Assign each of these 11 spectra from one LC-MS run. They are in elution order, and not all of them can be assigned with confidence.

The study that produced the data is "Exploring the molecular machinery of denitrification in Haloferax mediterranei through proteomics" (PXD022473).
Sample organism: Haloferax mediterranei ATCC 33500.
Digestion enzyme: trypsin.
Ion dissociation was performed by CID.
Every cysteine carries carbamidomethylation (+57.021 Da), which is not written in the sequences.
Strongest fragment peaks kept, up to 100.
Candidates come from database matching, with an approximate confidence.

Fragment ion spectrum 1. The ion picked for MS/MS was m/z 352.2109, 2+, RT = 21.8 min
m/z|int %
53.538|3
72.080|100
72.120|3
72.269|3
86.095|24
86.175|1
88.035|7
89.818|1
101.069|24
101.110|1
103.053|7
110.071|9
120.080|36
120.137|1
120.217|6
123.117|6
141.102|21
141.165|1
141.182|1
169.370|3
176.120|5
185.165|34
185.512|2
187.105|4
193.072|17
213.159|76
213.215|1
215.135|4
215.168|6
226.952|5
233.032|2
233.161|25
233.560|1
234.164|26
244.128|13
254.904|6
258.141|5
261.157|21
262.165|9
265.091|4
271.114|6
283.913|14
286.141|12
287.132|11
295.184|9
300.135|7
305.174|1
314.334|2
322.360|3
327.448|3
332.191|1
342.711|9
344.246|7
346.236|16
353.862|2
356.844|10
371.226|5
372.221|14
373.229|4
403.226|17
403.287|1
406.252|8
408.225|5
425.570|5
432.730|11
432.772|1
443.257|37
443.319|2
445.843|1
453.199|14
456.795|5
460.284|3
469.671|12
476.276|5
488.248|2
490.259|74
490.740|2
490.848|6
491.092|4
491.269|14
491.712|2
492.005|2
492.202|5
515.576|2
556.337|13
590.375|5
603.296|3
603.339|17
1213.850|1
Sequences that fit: not identified

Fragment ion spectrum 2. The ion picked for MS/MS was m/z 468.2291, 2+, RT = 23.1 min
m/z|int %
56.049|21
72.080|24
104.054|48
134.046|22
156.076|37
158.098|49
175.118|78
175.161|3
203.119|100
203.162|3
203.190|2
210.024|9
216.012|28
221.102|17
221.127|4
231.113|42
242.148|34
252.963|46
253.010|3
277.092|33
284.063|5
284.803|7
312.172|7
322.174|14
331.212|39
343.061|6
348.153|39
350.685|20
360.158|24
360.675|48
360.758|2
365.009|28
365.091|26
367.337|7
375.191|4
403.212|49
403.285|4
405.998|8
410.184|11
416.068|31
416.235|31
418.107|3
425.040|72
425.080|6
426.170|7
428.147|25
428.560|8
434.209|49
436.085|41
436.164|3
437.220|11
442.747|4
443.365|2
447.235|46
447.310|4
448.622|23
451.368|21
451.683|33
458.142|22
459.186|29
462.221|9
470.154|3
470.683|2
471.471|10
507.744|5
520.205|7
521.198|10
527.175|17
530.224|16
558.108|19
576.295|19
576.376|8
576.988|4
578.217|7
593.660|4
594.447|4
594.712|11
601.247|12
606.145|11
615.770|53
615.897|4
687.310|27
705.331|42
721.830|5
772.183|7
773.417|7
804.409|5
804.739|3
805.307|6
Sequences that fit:
1) MVECIQR, 40%
Peak labels: 72.080 is immonium V | 104.054 is immonium M | 175.118 is y1 | 203.119 is a2 | 231.113 is b2 | 360.158 is b3 | 576.295 is y4 | 705.331 is y5 | 804.409 is y6

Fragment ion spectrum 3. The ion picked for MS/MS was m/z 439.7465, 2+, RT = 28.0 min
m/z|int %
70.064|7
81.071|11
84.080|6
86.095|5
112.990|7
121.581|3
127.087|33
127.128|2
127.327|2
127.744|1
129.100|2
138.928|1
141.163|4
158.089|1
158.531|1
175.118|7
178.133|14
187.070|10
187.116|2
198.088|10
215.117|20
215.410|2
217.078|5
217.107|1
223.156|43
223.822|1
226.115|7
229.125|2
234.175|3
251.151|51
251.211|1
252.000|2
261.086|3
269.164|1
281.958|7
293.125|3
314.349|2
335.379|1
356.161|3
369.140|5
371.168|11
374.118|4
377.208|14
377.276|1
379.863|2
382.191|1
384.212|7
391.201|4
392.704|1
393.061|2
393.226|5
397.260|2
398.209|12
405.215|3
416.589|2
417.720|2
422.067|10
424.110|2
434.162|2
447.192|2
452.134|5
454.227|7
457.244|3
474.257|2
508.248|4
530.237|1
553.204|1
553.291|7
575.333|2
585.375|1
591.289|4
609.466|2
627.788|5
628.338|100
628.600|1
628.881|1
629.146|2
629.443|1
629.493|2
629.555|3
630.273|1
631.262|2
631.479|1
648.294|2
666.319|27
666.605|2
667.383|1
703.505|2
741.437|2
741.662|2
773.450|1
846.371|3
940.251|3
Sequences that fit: not identified

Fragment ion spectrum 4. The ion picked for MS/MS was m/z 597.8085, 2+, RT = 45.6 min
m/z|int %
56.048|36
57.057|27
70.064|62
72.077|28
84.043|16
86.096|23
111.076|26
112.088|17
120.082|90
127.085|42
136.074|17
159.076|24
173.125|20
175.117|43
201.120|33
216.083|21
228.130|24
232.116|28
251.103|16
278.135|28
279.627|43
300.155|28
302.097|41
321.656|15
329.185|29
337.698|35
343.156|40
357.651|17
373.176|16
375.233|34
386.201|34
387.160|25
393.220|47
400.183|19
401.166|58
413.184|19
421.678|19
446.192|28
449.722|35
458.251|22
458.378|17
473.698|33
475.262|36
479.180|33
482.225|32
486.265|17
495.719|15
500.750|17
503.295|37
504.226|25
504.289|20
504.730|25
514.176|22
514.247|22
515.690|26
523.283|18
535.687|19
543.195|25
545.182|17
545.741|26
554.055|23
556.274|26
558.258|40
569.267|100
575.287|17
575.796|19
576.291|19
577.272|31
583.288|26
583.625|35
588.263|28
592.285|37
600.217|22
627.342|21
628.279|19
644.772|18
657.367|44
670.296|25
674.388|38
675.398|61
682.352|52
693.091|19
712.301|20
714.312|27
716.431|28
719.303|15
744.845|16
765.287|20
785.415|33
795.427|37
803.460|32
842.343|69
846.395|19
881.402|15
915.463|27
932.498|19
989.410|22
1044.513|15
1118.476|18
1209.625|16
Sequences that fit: unknown

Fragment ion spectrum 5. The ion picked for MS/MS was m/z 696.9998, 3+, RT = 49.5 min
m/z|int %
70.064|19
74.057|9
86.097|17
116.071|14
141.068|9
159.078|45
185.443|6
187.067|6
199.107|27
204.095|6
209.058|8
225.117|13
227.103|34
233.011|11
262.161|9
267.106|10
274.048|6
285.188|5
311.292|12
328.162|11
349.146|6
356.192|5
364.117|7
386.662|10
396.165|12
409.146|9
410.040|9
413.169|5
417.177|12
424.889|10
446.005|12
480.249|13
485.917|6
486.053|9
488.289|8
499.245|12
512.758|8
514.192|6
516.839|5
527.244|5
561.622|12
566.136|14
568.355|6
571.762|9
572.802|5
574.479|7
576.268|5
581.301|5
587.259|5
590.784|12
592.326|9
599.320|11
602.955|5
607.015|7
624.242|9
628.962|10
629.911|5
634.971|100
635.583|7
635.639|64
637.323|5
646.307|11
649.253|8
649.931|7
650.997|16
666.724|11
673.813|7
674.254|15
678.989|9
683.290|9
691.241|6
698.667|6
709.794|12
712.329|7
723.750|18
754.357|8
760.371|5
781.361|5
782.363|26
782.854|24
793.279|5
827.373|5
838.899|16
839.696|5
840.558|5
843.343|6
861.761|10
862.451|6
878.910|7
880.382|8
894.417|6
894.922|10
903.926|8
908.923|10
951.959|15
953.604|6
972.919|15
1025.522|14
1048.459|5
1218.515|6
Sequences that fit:
1) DAPELGTDEHPAACHLLDK, 30%
Peak labels: 70.064 is immonium P | 86.097 is immonium L/I | 159.078 is a2 | 413.169 is b4 | 512.758 is y9++ | 581.301 is y10++ | 634.971 is y17+++ | 782.363 is y14++ | 838.899 is y15++ | 894.417 is y16-H2O++ | 894.922 is y16-NH3++ | 951.959 is y17++

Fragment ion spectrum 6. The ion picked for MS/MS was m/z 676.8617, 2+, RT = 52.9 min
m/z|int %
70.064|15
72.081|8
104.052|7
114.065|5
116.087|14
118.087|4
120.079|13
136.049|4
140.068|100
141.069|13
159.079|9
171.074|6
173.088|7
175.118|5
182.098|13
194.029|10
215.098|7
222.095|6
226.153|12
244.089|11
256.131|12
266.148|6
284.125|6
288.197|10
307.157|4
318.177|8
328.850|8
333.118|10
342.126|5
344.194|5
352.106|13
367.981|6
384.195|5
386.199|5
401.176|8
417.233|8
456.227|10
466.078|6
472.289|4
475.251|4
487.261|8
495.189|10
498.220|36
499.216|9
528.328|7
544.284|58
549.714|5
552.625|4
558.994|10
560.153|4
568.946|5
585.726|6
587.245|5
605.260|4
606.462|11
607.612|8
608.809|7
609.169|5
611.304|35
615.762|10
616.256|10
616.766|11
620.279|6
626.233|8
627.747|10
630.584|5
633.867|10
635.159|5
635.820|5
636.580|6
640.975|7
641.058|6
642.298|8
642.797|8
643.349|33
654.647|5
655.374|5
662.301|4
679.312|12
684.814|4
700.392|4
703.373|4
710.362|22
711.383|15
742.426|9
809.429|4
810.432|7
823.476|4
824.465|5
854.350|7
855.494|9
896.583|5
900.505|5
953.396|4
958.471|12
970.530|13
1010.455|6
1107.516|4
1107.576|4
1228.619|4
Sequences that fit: not identified

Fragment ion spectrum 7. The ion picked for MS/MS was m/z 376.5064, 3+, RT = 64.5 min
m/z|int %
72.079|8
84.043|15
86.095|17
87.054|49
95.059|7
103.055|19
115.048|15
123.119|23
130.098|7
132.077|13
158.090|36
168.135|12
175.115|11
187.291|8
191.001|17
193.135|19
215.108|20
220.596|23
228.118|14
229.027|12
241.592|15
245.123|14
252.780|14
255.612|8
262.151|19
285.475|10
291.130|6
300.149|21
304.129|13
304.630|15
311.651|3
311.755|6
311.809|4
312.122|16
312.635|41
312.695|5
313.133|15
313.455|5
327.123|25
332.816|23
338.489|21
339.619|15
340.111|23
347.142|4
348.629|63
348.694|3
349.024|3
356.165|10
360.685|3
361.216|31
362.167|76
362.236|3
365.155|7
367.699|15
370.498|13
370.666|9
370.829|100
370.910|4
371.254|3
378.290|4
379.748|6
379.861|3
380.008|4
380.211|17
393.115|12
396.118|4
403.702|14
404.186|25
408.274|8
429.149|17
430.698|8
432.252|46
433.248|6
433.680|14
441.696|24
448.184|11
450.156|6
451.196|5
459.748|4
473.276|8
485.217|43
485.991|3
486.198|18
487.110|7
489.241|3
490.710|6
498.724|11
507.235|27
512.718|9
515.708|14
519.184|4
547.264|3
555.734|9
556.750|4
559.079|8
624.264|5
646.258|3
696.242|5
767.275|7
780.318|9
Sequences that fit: unassigned

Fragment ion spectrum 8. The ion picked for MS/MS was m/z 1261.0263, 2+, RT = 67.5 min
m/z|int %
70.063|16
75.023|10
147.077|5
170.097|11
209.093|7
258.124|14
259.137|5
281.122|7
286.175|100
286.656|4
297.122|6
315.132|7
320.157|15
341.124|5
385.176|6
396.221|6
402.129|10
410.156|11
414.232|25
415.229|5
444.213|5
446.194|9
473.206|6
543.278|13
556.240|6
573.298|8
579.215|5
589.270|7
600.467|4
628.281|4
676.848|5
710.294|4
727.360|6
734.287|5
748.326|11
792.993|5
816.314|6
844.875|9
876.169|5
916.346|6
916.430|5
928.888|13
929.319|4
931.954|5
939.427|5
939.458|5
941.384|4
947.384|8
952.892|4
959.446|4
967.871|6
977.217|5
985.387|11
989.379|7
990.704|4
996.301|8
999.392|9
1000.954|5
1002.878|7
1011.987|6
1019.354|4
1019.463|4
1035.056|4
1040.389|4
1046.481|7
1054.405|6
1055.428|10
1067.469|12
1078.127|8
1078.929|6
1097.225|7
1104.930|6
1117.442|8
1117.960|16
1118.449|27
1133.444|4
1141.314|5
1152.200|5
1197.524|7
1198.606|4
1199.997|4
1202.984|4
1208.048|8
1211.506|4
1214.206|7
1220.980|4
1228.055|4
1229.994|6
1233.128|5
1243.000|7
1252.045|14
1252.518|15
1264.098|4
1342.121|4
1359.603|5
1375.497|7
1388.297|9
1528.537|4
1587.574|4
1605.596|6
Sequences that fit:
1) TWGDLHDIEM(ox)M(ox)DEGGTTGEQPAV, 60%
Peak labels: 70.063 is immonium P | 286.175 is y3 | 396.221 is y4-H2O | 414.232 is y4 | 543.278 is y5 | 916.430 is y10 | 1054.405 is b19++ | 1067.469 is b9 | 1117.442 is y21++ | 1118.449 is b20++ | 1252.518 is precursor-NH3++ | 1587.574 is b13-H2O | 1605.596 is b13

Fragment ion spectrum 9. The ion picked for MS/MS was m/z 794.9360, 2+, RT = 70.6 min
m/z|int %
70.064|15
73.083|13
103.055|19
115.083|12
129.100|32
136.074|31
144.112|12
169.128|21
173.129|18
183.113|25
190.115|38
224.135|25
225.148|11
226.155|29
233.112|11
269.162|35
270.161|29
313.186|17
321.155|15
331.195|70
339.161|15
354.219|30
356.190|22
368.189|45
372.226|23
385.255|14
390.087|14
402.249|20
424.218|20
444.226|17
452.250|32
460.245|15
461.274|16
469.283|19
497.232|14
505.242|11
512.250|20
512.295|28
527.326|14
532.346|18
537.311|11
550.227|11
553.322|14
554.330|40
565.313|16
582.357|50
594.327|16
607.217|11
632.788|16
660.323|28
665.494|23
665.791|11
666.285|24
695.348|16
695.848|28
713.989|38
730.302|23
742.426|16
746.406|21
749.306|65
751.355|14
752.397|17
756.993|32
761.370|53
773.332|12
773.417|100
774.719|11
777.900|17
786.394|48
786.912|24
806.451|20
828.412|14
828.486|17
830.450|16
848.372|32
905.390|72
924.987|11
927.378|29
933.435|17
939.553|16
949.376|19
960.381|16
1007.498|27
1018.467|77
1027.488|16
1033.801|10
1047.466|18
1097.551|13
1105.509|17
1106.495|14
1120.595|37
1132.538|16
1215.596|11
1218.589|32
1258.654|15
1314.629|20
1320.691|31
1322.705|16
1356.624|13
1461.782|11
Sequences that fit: unidentified

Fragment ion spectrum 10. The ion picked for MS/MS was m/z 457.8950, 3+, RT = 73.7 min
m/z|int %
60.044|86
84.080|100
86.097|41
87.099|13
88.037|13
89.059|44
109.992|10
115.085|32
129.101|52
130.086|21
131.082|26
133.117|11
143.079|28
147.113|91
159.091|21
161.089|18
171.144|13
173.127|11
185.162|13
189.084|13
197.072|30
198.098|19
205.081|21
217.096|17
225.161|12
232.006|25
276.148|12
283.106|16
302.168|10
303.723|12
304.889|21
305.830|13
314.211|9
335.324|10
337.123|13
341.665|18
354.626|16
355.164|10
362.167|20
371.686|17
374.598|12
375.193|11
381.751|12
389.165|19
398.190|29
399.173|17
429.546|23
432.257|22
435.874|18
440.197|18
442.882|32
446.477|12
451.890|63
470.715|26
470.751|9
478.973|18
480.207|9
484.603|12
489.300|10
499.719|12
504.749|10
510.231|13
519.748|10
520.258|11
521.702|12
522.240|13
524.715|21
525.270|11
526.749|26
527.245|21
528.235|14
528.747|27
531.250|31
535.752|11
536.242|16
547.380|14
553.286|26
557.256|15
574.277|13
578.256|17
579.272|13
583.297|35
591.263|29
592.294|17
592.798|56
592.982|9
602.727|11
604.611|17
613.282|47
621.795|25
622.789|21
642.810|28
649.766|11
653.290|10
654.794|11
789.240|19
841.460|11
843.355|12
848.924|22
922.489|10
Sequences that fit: unknown

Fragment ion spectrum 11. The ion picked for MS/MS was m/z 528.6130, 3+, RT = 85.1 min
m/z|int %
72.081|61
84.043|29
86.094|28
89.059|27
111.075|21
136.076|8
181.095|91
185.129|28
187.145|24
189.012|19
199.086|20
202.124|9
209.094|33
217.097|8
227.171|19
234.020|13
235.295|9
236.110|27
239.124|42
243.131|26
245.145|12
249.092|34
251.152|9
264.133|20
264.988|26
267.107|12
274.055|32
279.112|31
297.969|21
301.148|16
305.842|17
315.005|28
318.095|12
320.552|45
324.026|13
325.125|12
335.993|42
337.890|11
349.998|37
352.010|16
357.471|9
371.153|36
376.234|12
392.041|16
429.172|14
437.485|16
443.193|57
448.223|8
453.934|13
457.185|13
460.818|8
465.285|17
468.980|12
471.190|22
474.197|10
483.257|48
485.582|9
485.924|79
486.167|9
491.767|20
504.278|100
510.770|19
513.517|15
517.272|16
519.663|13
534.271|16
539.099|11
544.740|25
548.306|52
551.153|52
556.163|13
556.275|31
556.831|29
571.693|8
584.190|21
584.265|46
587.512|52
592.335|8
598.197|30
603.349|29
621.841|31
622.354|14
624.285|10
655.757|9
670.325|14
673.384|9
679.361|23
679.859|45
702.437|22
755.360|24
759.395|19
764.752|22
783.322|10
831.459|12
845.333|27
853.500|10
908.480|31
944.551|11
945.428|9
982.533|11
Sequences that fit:
1) EPDFLEHIVEVTR, 80%
Peak labels: 72.081 is immonium V | 86.094 is immonium L/I | 209.094 is b2-H2O | 471.190 is b4-H2O | 483.257 is y8-NH3++ | 491.767 is y8++ | 504.278 is y4 | 548.306 is y9++ | 584.265 is b5-H2O | 603.349 is y5 | 621.841 is y10++ | 679.361 is y11++ | 853.500 is y7 | 982.533 is y8